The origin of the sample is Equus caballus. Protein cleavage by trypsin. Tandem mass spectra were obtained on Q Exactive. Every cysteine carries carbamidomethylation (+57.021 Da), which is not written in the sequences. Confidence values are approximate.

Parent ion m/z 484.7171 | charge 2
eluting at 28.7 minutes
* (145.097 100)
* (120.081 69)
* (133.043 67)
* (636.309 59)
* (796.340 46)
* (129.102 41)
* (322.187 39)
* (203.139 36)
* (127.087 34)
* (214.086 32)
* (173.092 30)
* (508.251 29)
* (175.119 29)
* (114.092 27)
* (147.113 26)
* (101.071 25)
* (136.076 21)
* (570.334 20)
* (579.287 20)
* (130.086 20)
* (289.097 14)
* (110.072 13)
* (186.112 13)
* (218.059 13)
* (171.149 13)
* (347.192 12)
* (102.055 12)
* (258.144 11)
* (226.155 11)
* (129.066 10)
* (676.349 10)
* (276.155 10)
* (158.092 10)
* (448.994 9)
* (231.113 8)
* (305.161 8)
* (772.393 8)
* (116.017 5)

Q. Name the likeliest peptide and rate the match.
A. TACGAGEFR 0.99

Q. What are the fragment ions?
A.
int(GA-CO)	101.071
imm(E)	102.055
imm(F)	120.081
int(GA)	129.066
imm(C(cam))	133.043
a2	145.097
y1-NH3	158.092
b2	173.092
y1	175.119
int(CG)	218.059
int(ACG)	289.097
y2-NH3	305.161
y2	322.187
y4	508.251
y5	579.287
y6	636.309
y7	796.340

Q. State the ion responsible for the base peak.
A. mz=145.097; ion=a2; description=the first 2 residues (TA), charge 1+, minus CO

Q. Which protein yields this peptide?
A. Prolow-density lipoprotein receptor-related protein 1 (LRP1, F6PMY4), residues 2620 to 2628.

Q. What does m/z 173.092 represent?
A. The peak at m/z 173.092 is the ion b2, which here means the first 2 residues (TA), charge 1+.